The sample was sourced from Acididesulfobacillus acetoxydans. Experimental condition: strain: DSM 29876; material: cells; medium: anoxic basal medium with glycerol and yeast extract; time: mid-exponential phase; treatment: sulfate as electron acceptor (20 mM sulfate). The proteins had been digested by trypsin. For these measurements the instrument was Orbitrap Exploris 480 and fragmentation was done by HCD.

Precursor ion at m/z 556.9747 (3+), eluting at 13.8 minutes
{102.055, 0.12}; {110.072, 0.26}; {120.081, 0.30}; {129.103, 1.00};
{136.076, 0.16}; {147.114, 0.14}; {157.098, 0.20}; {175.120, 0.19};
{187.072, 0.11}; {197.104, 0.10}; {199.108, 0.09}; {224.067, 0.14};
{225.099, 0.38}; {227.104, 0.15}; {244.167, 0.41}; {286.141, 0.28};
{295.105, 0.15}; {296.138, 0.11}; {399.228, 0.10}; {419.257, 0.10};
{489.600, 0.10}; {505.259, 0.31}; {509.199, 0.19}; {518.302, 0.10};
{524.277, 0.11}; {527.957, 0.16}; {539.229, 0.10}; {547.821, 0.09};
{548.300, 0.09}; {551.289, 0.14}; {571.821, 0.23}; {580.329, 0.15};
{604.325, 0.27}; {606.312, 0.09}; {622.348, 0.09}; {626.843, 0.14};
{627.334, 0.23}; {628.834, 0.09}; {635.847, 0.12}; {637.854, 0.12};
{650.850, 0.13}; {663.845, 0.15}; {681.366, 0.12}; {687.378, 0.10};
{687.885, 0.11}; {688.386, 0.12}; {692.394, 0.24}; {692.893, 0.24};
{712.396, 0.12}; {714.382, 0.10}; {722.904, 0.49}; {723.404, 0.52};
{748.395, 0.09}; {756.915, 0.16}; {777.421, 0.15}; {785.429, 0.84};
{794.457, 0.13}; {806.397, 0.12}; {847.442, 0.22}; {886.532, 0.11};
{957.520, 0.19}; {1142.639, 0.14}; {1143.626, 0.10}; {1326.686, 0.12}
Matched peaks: 102.06 -> imm(E); 110.07 -> imm(H); 129.10 -> a2+; 136.08 -> imm(Y); 147.11 -> y1+; 157.10 -> b2+; 187.07 -> int GE; 244.17 -> y2+; 286.14 -> b3+; 399.23 -> b4+; 571.82 -> y10++; 580.33 -> y5+; 626.84 -> y11-H2O++; 627.33 -> y11-NH3++; 635.85 -> y11++; 681.37 -> y6+; 692.39 -> y12++; 692.89 -> y12++ 13C; 712.40 -> b7+; 748.40 -> y13-NH3++; 756.92 -> y13++; 777.42 -> y7-NH3+; 785.43 -> y14++; 794.46 -> y7+; 957.52 -> y8+; 1142.64 -> y10+
Leading candidate: VGELQGKYLTQHAPK
Certainty: 99%
Mods: none; Formula: C75H121N21O22; Precursor error: +1.7 ppm; Share of listed intensity explained: 50%; Bond coverage: 11 of 14; Protein match: D-xylose-binding periplasmic protein (DEACI_2805, A0A8S0XCH0); Location: 151-165; Measured neutral mass: 1667.902 Da